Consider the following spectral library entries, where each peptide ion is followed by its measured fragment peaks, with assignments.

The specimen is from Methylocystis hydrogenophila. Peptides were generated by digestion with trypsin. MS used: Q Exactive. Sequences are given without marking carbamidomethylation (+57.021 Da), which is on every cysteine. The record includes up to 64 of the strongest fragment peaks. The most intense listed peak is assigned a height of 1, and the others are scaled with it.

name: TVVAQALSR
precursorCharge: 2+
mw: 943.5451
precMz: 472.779
mz_array: [69.394, 70.066, 72.082, 74.061, 86.097, 101.071, 129.103, 136.076, 143.118, 171.113, 173.129, 175.119, 185.165, 200.102, 201.124, 262.151, 278.664, 287.668, 299.171, 300.192, 366.186, 371.229, 375.234, 446.272, 557.303, 574.330, 634.315, 645.368, 744.436]
intensity_array: [0.02, 0.05, 0.18, 0.04, 0.05, 0.09, 0.03, 0.02, 0.05, 0.06, 1.00, 0.05, 0.02, 0.02, 0.52, 0.04, 0.02, 0.02, 0.02, 0.08, 0.01, 0.02, 0.04, 0.12, 0.02, 0.15, 0.01, 0.42, 0.66]
ion: [null, null, "immonium V", "a1", "immonium L/I", "immonium Q", null, null, "internal VA-CO", "internal VA", "a2", "y1", null, "internal AQ", "b2", "y2", "y5-H2O++", "y5++", "internal VAQ", "b3", null, "b4", "y3", "y4", "y5-NH3", "y5", null, "y6", "y7"]
Conf.: 99%

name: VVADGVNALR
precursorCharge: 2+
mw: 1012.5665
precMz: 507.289
mz_array: [72.081, 74.061, 84.045, 84.081, 86.097, 101.071, 102.055, 110.072, 112.087, 120.081, 129.066, 129.102, 130.065, 130.086, 136.076, 141.102, 143.118, 147.113, 159.092, 161.092, 169.097, 171.113, 171.149, 173.129, 175.119, 187.071, 189.088, 199.144, 201.123, 229.118, 270.123, 270.180, 276.166, 288.203, 297.157, 299.142, 357.692, 359.239, 372.704, 380.703, 389.251, 407.222, 473.283, 474.743, 496.256, 514.274, 517.312, 532.282, 549.250, 572.353, 594.295, 595.300, 620.288, 629.373, 631.352, 677.361, 714.376, 727.376, 744.399, 761.446, 797.428, 798.415, 815.437, 914.504]
intensity_array: [0.80, 0.05, 0.05, 0.08, 0.42, 0.05, 0.04, 0.04, 0.03, 0.04, 0.02, 0.11, 0.10, 0.03, 0.07, 0.03, 0.07, 0.04, 0.05, 0.05, 0.03, 0.07, 1.00, 0.03, 0.16, 0.03, 0.02, 0.51, 0.04, 0.02, 0.03, 0.03, 0.06, 0.03, 0.02, 0.05, 0.03, 0.03, 0.03, 0.05, 0.05, 0.16, 0.08, 0.04, 0.02, 0.03, 0.05, 0.03, 0.02, 0.03, 0.03, 0.04, 0.05, 0.21, 0.03, 0.23, 0.04, 0.02, 0.31, 0.02, 0.04, 0.03, 0.95, 0.05]
ion: ["immonium V", null, null, null, "immonium L/I", null, null, null, "immonium R-NH3", null, null, null, null, null, null, null, "internal VA-CO", null, null, null, null, "internal VA", "a2", null, "y1", "internal AD", null, "b2", null, null, null, "b3", null, "y2", null, null, null, "y3", "y7++", null, null, null, "y4", null, null, null, null, null, null, "y5", null, null, null, "y6", null, null, null, "y7-NH3", "y7", null, "y8-H2O", "y8-NH3", "y8", "y9"]
Conf.: 99%

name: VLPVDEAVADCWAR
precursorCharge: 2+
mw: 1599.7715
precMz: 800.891
mz_array: [120.081, 129.102, 136.076, 158.092, 169.134, 175.119, 185.129, 185.165, 186.088, 197.129, 200.103, 201.124, 213.160, 215.139, 219.113, 229.119, 246.157, 292.129, 299.172, 300.155, 302.098, 310.212, 312.155, 316.113, 395.194, 415.182, 441.197, 468.299, 494.228, 512.236, 592.267, 611.305, 658.367, 669.829, 670.845, 679.357, 694.816, 707.289, 735.890, 736.399, 741.405, 751.364, 778.329, 791.408, 840.473, 877.399, 907.475, 929.502, 948.435, 1001.525, 1015.529, 1022.532, 1024.569, 1026.579, 1051.052, 1051.555, 1071.554, 1072.556, 1077.478, 1097.618, 1150.646, 1192.506, 1291.573, 1388.626]
intensity_array: [0.21, 0.14, 0.22, 0.08, 0.76, 0.26, 0.07, 0.39, 0.10, 0.41, 0.06, 0.06, 0.17, 0.06, 0.08, 0.08, 0.10, 0.06, 0.14, 0.06, 0.09, 0.06, 0.50, 0.10, 0.05, 0.12, 0.28, 0.11, 0.06, 0.35, 0.26, 0.19, 0.08, 0.06, 0.07, 0.14, 0.60, 0.28, 0.06, 0.06, 0.06, 0.06, 0.81, 0.14, 0.13, 0.52, 0.10, 0.07, 0.42, 0.09, 0.07, 0.17, 0.09, 0.08, 0.07, 0.11, 0.07, 0.15, 0.30, 0.06, 0.06, 1.00, 0.26, 0.56]
ion: [null, null, null, "y1-NH3", "internal PV-CO", "y1", null, "a2", null, "internal PV", null, null, "b2", null, null, null, "y2", null, null, "internal EAV", null, "b3", "internal PVD", "internal DEA", null, "internal VDEA", "internal PVDE", null, null, "internal PVDEA", "y4", "internal PVDEAV", null, null, null, null, "y12++", "y5", null, null, null, "y13++", "y6", null, null, "y7", null, null, "y8", null, null, null, null, null, null, null, null, null, "y9", null, null, "y10", "y11", "y12"]
Conf.: 99%

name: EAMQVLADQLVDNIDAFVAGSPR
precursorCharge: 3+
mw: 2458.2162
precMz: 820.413
mz_array: [175.119, 185.129, 185.165, 191.118, 200.139, 201.087, 213.161, 228.134, 229.118, 230.078, 244.093, 244.130, 247.111, 255.145, 260.107, 272.172, 300.155, 314.117, 315.130, 331.143, 332.128, 343.161, 357.177, 359.211, 398.210, 399.192, 416.225, 427.186, 428.209, 430.212, 442.175, 460.185, 487.263, 531.255, 541.238, 559.254, 586.331, 642.312, 654.325, 672.339, 720.330, 725.366, 733.400, 743.374, 798.397, 804.437, 848.391, 869.434, 919.463, 961.474, 982.514, 984.456, 986.458, 999.582, 1027.518, 1032.549, 1081.548, 1099.531, 1128.575, 1146.588, 1244.593, 1261.617, 1360.690, 1473.765]
intensity_array: [0.09, 0.05, 0.06, 0.06, 0.08, 0.12, 0.06, 0.05, 0.06, 0.06, 0.15, 0.07, 0.08, 0.08, 0.15, 0.18, 0.05, 0.10, 0.05, 0.07, 0.06, 0.05, 0.10, 0.08, 0.05, 0.05, 0.39, 0.05, 0.08, 0.05, 0.11, 0.16, 0.60, 0.05, 0.16, 0.24, 0.43, 0.06, 0.09, 0.17, 0.08, 0.07, 0.38, 0.18, 0.07, 0.37, 0.10, 0.07, 1.00, 0.05, 0.08, 0.08, 0.20, 0.05, 0.05, 0.15, 0.05, 0.11, 0.05, 0.14, 0.09, 0.39, 0.14, 0.06]
ion: ["y1", "internal LA", "internal VL-CO", null, "internal QV-CO", "b2", "internal VL", "internal QV", "internal ID", "internal DN", "internal DQ", null, null, "y2-NH3", "internal MQ", "y2", "internal LAD", "b3-H2O", "internal ADQ", "internal AMQ", "b3", "internal DNI", "internal DQL", null, "y4-H2O", null, "y4", null, null, "internal AMQV", "b4-H2O", "b4", "y5", null, "b5-H2O", "b5", "y6", null, "b6-H2O", "b6", null, "b7-H2O", "y7", "b7", null, "y8", null, null, "y9", null, null, null, "b9", null, null, "y10", null, null, "y11-H2O", "y11", "y12-NH3", "y12", "y13", "y14"]
Conf.: 99%

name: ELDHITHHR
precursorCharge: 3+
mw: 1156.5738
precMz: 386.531
mz_array: [84.045, 84.081, 86.097, 101.071, 102.055, 110.072, 112.087, 129.066, 129.102, 130.086, 141.066, 147.113, 156.077, 156.593, 158.092, 175.119, 178.630, 183.055, 186.124, 197.129, 205.061, 214.622, 215.139, 225.042, 225.098, 225.122, 232.140, 251.151, 253.094, 267.480, 275.645, 279.144, 300.148, 305.823, 306.156, 312.178, 323.666, 332.190, 354.815, 358.815, 364.820, 365.153, 370.167, 371.243, 371.494, 374.525, 375.253, 375.421, 379.837, 380.169, 380.528, 382.917, 400.717, 402.247, 407.203, 440.715, 449.231, 450.240, 458.232, 477.208, 486.793, 549.787, 550.284, 663.369]
intensity_array: [0.40, 0.76, 0.77, 0.08, 0.28, 1.00, 0.16, 0.15, 0.60, 0.08, 0.06, 0.15, 0.23, 0.14, 0.09, 0.78, 0.08, 0.20, 0.06, 0.57, 0.06, 0.27, 0.27, 0.05, 0.28, 0.21, 0.06, 0.05, 0.15, 0.16, 0.09, 0.20, 0.26, 0.09, 0.19, 0.43, 0.06, 0.23, 0.07, 0.09, 0.06, 0.09, 0.06, 0.34, 0.40, 0.17, 0.29, 0.20, 0.07, 0.08, 0.56, 0.07, 0.38, 0.15, 0.09, 0.05, 0.29, 0.06, 0.46, 0.08, 0.06, 0.06, 0.48, 0.20]
ion: ["immonium E-H2O", null, "immonium L/I", null, "a1", "immonium H", "immonium R-NH3", null, null, null, null, null, null, "y2++", "y1-NH3", "y1", null, null, null, null, null, null, "a2", null, "internal DH-CO", "y3++", null, "internal HI", "internal DH", "y6+++", "y4++", null, null, "y7+++", null, "y2", null, "y5++", null, null, null, null, null, null, null, null, null, null, null, null, "precursor-H2O+++", null, "y6++", null, null, null, null, null, "y7++", "b4-H2O", null, null, "y4", "y5"]
Conf.: 99%

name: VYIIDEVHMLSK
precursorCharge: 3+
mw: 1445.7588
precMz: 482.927
mz_array: [110.072, 119.049, 120.081, 129.102, 130.086, 136.076, 147.113, 159.092, 169.133, 175.119, 185.165, 197.128, 199.181, 201.124, 227.175, 229.119, 233.165, 234.145, 235.144, 245.077, 249.160, 263.139, 269.107, 277.155, 308.167, 310.215, 342.202, 345.224, 347.229, 358.161, 384.261, 402.242, 422.224, 446.271, 458.306, 474.280, 478.270, 479.738, 481.203, 536.280, 559.355, 571.394, 580.284, 589.308, 592.824, 593.315, 595.303, 612.244, 615.329, 651.356, 670.458, 679.349, 702.397, 706.430, 714.400, 725.329, 767.514, 803.472, 825.430, 838.402, 843.438, 958.466, 1071.551, 1073.547]
intensity_array: [0.07, 0.03, 0.13, 0.08, 0.04, 1.00, 0.07, 0.03, 0.08, 0.08, 0.02, 0.06, 0.33, 0.06, 0.08, 0.05, 0.03, 0.08, 0.69, 0.03, 0.27, 0.23, 0.03, 0.09, 0.03, 0.02, 0.02, 0.03, 0.04, 0.04, 0.03, 0.07, 0.03, 0.03, 0.05, 0.04, 0.08, 0.12, 0.04, 0.15, 0.05, 0.10, 0.11, 0.05, 0.05, 0.03, 0.11, 0.09, 0.12, 0.04, 0.03, 0.10, 0.11, 0.08, 0.08, 0.11, 0.18, 0.03, 0.02, 0.06, 0.08, 0.42, 0.20, 0.03]
ion: ["immonium H", null, null, "y1-H2O", "y1-NH3", "immonium Y", "y1", null, null, null, null, null, "internal II-CO", "internal LS", "internal II", "internal ID", null, "y2", "a2", "internal DE", "internal YI-CO", "b2", "internal HM", "internal YI", "y5++", null, "internal IID", null, "y3", "internal IDE", null, null, "y7++", null, null, null, "y4", "y8++", "internal DEVH", "y9++", null, null, null, null, "y10++", null, null, null, "y5", null, null, null, null, null, "y6", null, null, null, "y7-H2O", null, "y7", "y8", "y9", null]
Conf.: 99%